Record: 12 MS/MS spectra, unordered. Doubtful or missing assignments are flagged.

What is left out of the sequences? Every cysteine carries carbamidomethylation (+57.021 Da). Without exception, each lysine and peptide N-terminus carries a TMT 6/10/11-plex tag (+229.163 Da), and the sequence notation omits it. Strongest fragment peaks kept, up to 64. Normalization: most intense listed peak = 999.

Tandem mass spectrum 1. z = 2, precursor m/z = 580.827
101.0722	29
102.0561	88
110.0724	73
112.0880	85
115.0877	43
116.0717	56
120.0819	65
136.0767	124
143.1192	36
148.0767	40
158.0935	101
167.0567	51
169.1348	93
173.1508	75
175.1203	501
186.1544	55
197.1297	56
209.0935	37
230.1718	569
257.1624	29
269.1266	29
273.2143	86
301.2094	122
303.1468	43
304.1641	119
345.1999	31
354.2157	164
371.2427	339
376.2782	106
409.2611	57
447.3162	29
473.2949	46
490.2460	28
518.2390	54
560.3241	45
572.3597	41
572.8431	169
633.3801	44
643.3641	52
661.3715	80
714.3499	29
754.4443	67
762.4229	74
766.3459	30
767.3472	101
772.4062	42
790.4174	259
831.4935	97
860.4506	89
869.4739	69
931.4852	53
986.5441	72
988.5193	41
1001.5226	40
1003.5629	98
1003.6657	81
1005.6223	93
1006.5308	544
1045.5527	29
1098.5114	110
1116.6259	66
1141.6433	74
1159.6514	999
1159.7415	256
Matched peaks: 175.1203 = y1, 371.2427 = y3, 860.4506 = y8, 301.2094 = b1, 473.2949 = b3, 560.3241 = b4, 661.3715 = b5, 790.4174 = b6, 986.5441 = b8, 158.0935 = y1-NH3, 257.1624 = y2-NH3, 354.2157 = y3-NH3, 643.3641 = b5-H2O, 772.4062 = b6-H2O, 273.2143 = a1, 633.3801 = a5, 762.4229 = a6, 102.0561 = imm. E, 112.0880 = imm. R-NH3, 230.1718 = cleaved tag
What it could be: {"AATSTEPVR": "favoured, 75%", "none of these": "outside chance, 25%"}

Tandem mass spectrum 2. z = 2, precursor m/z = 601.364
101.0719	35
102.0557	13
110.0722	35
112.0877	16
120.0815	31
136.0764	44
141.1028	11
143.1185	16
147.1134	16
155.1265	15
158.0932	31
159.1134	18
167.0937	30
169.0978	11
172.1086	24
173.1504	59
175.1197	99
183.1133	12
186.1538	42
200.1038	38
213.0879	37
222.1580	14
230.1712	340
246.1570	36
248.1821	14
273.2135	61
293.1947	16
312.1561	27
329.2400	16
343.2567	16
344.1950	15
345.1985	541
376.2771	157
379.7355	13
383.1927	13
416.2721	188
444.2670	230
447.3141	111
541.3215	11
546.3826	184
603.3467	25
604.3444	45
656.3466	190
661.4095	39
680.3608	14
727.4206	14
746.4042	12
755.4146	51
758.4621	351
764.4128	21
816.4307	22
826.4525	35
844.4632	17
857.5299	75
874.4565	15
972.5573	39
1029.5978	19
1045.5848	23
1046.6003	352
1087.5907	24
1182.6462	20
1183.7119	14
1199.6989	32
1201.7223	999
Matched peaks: 376.2771 = y1, 447.3141 = y2, 546.3826 = y3, 661.4095 = y4, 758.4621 = y5, 379.7355 = y5²⁺, 857.5299 = y6, 345.1985 = b1, 444.2670 = b2, 541.3215 = b3, 656.3466 = b4, 755.4146 = b5, 826.4525 = b6, 416.2721 = a2, 727.4206 = a5, 1201.7223 = parent, 213.0879 = int. PD, 312.1561 = int. VPD, 383.1927 = int. PDVA, 230.1712 = cleaved tag
What it could be: {"DVPDVAK": "probable, 90%"}

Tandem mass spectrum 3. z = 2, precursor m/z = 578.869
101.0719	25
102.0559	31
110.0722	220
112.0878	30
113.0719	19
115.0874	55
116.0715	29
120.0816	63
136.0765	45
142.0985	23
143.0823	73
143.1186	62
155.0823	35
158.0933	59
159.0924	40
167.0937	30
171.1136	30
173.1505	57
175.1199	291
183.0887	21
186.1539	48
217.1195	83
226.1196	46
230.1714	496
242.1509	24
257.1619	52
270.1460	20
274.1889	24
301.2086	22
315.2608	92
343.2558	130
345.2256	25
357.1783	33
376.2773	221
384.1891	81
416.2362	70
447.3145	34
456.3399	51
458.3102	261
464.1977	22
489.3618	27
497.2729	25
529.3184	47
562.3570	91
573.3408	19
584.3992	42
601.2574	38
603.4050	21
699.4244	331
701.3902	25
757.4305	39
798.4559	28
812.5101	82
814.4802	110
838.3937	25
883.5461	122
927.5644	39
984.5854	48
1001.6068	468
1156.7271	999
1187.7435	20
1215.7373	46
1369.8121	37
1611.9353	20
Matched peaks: 175.1199 = y1, 274.1889 = y2, 345.2256 = y3, 458.3102 = y4, 573.3408 = y5, 701.3902 = y6, 814.4802 = y7, 343.2558 = b1, 456.3399 = b2, 584.3992 = b3, 699.4244 = b4, 812.5101 = b5, 883.5461 = b6, 158.0933 = y1-NH3, 257.1619 = y2-NH3, 315.2608 = a1, 1156.7271 = parent, 357.1783 = int. LQD, 101.0719 = imm. Q, 112.0878 = imm. R-NH3, 230.1714 = cleaved tag
What it could be: {"ILQDLAVR": "probable, 95%"}

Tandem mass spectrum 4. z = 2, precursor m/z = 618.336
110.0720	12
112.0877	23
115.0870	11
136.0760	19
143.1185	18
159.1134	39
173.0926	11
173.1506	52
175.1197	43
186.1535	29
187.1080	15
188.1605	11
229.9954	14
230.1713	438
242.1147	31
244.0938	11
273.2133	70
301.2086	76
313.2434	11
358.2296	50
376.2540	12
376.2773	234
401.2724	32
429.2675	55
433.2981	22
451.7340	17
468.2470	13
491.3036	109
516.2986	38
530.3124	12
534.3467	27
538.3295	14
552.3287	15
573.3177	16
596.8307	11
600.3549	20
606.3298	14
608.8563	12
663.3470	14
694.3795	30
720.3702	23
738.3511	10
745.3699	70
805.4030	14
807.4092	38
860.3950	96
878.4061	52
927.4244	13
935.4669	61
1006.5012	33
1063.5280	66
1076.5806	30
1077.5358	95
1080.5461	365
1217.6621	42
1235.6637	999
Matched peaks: 376.2773 = y1, 491.3036 = y2, 606.3298 = y3, 663.3470 = y4, 720.3702 = y5, 807.4092 = y6, 935.4669 = y8, 301.2086 = b1, 358.2296 = b2, 429.2675 = b3, 516.2986 = b4, 573.3177 = b5, 745.3699 = b7, 860.3950 = b8, 273.2133 = a1, 401.2724 = a3, 1235.6637 = parent, 230.1713 = cleaved tag
What it could be: {"AGASGGDDK": "secure, 99%"}

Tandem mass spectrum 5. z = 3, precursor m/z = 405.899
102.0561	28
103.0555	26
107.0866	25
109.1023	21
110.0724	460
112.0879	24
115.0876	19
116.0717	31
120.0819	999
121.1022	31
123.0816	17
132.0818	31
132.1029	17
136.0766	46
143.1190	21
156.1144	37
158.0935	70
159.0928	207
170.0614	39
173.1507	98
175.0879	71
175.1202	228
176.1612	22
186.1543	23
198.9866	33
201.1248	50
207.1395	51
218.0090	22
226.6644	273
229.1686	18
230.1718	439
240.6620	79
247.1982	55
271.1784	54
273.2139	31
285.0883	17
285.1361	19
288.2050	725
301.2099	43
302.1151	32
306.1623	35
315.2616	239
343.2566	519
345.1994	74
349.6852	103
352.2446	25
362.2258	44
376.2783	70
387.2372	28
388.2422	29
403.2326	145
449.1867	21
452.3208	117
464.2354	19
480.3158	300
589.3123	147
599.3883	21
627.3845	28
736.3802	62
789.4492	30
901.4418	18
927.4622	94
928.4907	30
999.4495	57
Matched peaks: 175.1202 = y1, 288.2050 = y2, 403.2326 = y3, 589.3123 = y4, 736.3802 = y5, 343.2566 = b1, 480.3158 = b2, 240.6620 = b2²⁺, 627.3845 = b3, 928.4907 = b5, 158.0935 = y1-NH3, 271.1784 = y2-NH3, 315.2616 = a1, 452.3208 = a2, 599.3883 = a3, 285.1361 = int. HF, 302.1151 = int. WD, 449.1867 = int. FWD, 110.0724 = imm. H, 112.0879 = imm. R-NH3, 120.0819 = imm. F, 159.0928 = imm. W, 230.1718 = cleaved tag
What it could be: {"LHFWDLR": "probable, 90%"}

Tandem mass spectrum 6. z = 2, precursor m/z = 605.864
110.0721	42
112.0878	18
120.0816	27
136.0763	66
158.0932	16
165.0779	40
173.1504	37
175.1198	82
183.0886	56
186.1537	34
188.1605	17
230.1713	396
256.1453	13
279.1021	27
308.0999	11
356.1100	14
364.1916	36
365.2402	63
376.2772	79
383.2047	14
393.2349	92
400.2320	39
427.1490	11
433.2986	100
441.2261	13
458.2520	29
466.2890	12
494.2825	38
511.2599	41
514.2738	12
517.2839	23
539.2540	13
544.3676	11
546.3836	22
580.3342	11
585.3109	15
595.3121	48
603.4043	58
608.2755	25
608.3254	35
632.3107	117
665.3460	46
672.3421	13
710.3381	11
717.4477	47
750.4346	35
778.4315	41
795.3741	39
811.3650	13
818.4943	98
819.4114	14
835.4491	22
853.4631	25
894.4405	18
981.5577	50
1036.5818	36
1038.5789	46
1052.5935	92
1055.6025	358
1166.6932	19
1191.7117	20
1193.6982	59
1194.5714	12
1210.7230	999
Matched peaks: 376.2772 = y1, 433.2986 = y2, 546.3836 = y3, 603.4043 = y4, 717.4477 = y5, 818.4943 = y6, 393.2349 = b1, 494.2825 = b2, 608.3254 = b3, 665.3460 = b4, 778.4315 = b5, 835.4491 = b6, 365.2402 = a1, 466.2890 = a2, 580.3342 = a3, 750.4346 = a5, 1210.7230 = parent, 136.0763 = imm. Y, 230.1713 = cleaved tag
What it could be: {"YTNGLGK": "probable, 90%"}

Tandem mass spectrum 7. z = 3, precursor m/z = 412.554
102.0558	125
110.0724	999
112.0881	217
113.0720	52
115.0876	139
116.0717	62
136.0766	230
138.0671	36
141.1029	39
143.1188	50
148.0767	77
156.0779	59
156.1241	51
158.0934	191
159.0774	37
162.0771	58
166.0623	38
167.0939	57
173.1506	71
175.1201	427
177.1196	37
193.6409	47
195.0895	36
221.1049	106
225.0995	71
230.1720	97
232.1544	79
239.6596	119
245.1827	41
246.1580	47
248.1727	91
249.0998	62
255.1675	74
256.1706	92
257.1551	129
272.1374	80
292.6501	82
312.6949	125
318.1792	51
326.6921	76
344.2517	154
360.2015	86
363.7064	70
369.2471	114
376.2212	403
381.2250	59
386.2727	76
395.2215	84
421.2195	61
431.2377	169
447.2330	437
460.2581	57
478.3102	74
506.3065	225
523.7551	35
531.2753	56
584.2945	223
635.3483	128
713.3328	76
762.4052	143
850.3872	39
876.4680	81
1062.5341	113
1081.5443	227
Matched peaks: 175.1201 = y1, 360.2015 = y3, 447.2330 = y4, 584.2945 = y5, 292.6501 = y5²⁺, 713.3328 = y6, 850.3872 = y7, 386.2727 = b1, 193.6409 = b1²⁺, 326.6921 = b3²⁺, 395.2215 = b4²⁺, 876.4680 = b5, 531.2753 = b7²⁺, 158.0934 = y1-NH3, 272.1374 = y2-NH3, 506.3065 = b2-NH3, 635.3483 = b3-NH3, 318.1792 = b3-NH3²⁺, 159.0774 = int. SA, 225.0995 = int. HS, 102.0558 = imm. E, 110.0724 = imm. H, 112.0881 = imm. R-NH3, 230.1720 = cleaved tag
What it could be: {"RHEHSANR": "favoured, 70%", "none of these": "outside chance, 30%"}

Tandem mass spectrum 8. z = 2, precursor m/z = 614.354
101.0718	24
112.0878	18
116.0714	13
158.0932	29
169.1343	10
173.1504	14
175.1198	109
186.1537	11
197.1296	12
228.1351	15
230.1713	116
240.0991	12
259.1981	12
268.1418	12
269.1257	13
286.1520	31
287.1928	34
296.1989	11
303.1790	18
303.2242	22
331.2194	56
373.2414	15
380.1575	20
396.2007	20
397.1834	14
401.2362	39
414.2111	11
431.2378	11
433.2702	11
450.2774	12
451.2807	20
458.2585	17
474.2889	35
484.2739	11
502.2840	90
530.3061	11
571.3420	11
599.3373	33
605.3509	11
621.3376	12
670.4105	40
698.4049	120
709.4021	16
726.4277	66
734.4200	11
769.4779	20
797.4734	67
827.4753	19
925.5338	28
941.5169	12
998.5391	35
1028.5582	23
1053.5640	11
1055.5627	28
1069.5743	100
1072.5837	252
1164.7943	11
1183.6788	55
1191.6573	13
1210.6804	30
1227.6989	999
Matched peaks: 175.1198 = y1, 303.1790 = y2, 431.2378 = y3, 530.3061 = y4, 726.4277 = y6, 827.4753 = y7, 941.5169 = y8, 287.1928 = b1, 401.2362 = b2, 502.2840 = b3, 599.3373 = b4, 698.4049 = b5, 797.4734 = b6, 925.5338 = b7, 158.0932 = y1-NH3, 286.1520 = y2-NH3, 414.2111 = y3-NH3, 709.4021 = y6-NH3, 484.2739 = b3-H2O, 259.1981 = a1, 373.2414 = a2, 474.2889 = a3, 571.3420 = a4, 670.4105 = a5, 769.4779 = a6, 605.3509 = parent-H2O²⁺, 1227.6989 = parent, 296.1989 = int. PVV, 101.0718 = imm. Q, 112.0878 = imm. R-NH3, 230.1713 = cleaved tag
What it could be: {"GNTPVVQQR": "secure, 99%"}

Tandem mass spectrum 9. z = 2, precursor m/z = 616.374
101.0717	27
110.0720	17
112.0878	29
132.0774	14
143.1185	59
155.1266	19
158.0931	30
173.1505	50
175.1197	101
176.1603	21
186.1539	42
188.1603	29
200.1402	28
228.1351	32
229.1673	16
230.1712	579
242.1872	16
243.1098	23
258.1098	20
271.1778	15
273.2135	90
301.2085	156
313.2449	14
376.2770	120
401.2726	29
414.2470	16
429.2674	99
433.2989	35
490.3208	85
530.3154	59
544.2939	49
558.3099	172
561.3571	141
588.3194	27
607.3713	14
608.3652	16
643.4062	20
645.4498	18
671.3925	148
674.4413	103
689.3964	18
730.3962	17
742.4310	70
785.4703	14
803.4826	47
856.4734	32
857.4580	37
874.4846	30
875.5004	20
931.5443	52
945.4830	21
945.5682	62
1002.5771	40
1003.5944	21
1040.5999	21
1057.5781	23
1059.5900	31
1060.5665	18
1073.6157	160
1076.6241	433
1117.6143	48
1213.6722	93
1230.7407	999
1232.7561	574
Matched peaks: 376.2770 = y1, 490.3208 = y2, 561.3571 = y3, 674.4413 = y4, 803.4826 = y5, 931.5443 = y6, 301.2085 = b1, 429.2674 = b2, 558.3099 = b3, 671.3925 = b4, 742.4310 = b5, 856.4734 = b6, 785.4703 = y5-H2O, 273.2135 = a1, 401.2726 = a2, 530.3154 = a3, 607.3713 = parent-H2O²⁺, 101.0717 = imm. Q, 230.1712 = cleaved tag
What it could be: {"AQEIANK": "probable, 95%"}

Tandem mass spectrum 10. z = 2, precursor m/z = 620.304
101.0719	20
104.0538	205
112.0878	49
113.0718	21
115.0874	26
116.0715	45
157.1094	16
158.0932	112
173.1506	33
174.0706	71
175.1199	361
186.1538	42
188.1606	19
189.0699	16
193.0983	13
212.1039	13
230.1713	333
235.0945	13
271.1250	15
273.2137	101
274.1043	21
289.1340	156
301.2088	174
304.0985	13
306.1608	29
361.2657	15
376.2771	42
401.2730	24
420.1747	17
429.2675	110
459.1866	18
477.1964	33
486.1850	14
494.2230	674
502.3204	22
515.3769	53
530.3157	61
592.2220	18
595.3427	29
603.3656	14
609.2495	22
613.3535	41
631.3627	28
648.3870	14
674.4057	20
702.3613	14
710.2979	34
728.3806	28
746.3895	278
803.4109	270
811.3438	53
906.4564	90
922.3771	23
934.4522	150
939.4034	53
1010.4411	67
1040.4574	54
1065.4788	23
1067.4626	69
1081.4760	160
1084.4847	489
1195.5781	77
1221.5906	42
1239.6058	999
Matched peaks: 175.1199 = y1, 306.1608 = y2, 494.2230 = y4, 609.2495 = y5, 710.2979 = y6, 811.3438 = y7, 939.4034 = y8, 301.2088 = b1, 429.2675 = b2, 530.3157 = b3, 631.3627 = b4, 746.3895 = b5, 803.4109 = b6, 934.4522 = b7, 157.1094 = y1-H2O, 158.0932 = y1-NH3, 289.1340 = y2-NH3, 420.1747 = y3-NH3, 477.1964 = y4-NH3, 592.2220 = y5-NH3, 922.3771 = y8-NH3, 613.3535 = b4-H2O, 728.3806 = b5-H2O, 273.2137 = a1, 401.2730 = a2, 502.3204 = a3, 603.3656 = a4, 906.4564 = a7, 1239.6058 = parent, 189.0699 = int. GM, 274.1043 = int. TDG, 304.0985 = int. DGM, 101.0719 = imm. Q, 104.0538 = imm. M, 112.0878 = imm. R-NH3, 230.1713 = cleaved tag
What it could be: {"AQTTDGMMR": "secure, 99%"}

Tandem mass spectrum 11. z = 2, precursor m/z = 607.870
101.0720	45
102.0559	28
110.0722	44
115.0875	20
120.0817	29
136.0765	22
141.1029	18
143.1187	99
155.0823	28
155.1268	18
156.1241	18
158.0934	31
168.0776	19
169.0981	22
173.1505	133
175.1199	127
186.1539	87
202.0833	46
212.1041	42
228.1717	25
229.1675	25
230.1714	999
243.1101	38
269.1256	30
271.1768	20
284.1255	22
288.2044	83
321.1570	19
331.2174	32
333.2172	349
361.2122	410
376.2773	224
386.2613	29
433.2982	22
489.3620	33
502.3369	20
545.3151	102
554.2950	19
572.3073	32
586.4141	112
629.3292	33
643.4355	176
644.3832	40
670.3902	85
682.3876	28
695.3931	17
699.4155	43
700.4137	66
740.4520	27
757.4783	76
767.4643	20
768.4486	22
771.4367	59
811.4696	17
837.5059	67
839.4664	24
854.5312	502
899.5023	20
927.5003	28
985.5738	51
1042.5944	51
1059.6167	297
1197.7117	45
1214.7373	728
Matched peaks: 376.2773 = y1, 489.3620 = y2, 586.4141 = y3, 643.4355 = y4, 757.4783 = y5, 854.5312 = y6, 361.2122 = b1, 572.3073 = b3, 629.3292 = b4, 839.4664 = b6, 740.4520 = y5-NH3, 837.5059 = y6-NH3, 554.2950 = b3-H2O, 333.2172 = a1, 811.4696 = a6, 1214.7373 = parent, 269.1256 = int. PNG, 230.1714 = cleaved tag
What it could be: {"MPNGPLK": "probable, 95%"}

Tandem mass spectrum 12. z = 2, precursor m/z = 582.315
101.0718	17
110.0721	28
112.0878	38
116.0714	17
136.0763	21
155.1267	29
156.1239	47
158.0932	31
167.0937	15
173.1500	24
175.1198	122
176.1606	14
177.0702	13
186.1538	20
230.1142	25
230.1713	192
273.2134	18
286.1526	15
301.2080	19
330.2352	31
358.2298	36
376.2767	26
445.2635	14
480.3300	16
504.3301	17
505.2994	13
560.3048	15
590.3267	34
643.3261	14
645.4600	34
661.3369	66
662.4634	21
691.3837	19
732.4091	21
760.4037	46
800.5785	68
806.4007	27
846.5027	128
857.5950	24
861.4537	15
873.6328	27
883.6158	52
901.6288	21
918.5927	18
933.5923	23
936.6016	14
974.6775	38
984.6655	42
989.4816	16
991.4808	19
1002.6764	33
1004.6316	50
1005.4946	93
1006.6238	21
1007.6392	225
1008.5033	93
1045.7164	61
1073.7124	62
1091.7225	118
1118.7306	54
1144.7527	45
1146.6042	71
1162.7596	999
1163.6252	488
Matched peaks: 175.1198 = y1, 590.3267 = y5, 806.4007 = y7, 358.2298 = b1, 445.2635 = b2, 661.3369 = b4, 760.4037 = b5, 861.4537 = b6, 158.0932 = y1-NH3, 286.1526 = y2-NH3, 643.3261 = b4-H2O, 330.2352 = a1, 732.4091 = a5, 1163.6252 = parent, 101.0718 = imm. Q, 112.0878 = imm. R-NH3, 230.1713 = cleaved tag
What it could be: {"QSESVTQR": "probable, 90%"}

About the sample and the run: This sample is of Cupriavidus necator H16 origin. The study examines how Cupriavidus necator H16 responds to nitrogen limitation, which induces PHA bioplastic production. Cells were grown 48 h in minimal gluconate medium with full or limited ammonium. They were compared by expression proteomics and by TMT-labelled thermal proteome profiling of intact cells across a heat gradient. Proteins were subjected to digestion with trypsin. The instrument used was Q Exactive. Charge deconvolution was applied to those fragments whose charge was readable.